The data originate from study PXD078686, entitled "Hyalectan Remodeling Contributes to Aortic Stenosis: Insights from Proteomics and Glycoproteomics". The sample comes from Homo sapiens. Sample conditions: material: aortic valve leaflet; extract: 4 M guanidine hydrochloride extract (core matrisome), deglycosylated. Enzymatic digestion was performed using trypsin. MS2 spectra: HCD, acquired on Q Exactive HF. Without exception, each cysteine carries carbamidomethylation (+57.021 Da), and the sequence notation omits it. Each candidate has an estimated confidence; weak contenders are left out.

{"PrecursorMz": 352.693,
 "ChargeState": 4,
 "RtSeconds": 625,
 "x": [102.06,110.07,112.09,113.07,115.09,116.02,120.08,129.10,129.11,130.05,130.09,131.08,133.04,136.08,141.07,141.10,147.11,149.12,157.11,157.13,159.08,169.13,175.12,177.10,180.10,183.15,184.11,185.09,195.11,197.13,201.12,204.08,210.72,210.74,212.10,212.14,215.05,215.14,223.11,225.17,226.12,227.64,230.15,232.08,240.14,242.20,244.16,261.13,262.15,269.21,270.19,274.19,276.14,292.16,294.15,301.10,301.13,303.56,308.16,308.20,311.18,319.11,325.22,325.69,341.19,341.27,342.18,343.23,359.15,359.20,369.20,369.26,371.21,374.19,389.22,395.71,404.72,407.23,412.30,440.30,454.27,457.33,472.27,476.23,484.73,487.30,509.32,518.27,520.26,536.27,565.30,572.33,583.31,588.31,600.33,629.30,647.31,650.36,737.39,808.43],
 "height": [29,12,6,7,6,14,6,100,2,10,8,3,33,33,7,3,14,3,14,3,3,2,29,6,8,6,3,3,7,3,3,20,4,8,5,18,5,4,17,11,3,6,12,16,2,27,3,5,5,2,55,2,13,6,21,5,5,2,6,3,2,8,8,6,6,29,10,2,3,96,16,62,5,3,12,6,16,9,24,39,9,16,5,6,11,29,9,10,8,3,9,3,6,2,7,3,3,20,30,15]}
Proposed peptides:
1. RIVACASYKPSR (firm)
Modified residues: only the fixed ones
Elemental formula: C60H102N20O17S
Matched intensity: 59%
From protein: Complement C5 (C5, P01031)
Protein positions: 1401-1412
Precursor neutral mass: 1406.743 Da
Order not shown by the fragments: R1-I2
Peak annotations: y1 175.12, y2 262.15, y3 359.20, y4 487.30, y4²⁺ 244.16, y5 650.36, y5²⁺ 325.69, y6 737.39, y6²⁺ 369.20, y7 808.43, y7²⁺ 404.72, y8²⁺ 484.73, y9²⁺ 520.26, b2 270.19, b3 369.26, b4 440.30, b5 600.33, y1-H2O 157.11, y3-H2O 341.19, y3-NH3 342.18, y7-H2O²⁺ 395.71, b4-NH3²⁺ 212.14, b10-NH3²⁺ 565.30, a1 129.11, a2 242.20, a3 341.27, a4 412.30, a5 572.33, int. AS-CO 131.08, int. AS-H2O 141.07, int. AS 159.08, int. PS 185.09, int. AC-CO 204.08, int. AC 232.08, int. YK 292.16, int. CAS-H2O 301.10, int. CAS 319.11, imm R-NH3 112.09, imm C(cam) 133.04, imm Y 136.08
Another precursor seems to contribute: KM(+15.99)LEEIM(+15.99)K, 3+, precursor 351.85. Ions: y1 147.11, b2 276.14, y2 294.15, b3 389.22, y3 407.23, y4 536.27, b5 647.31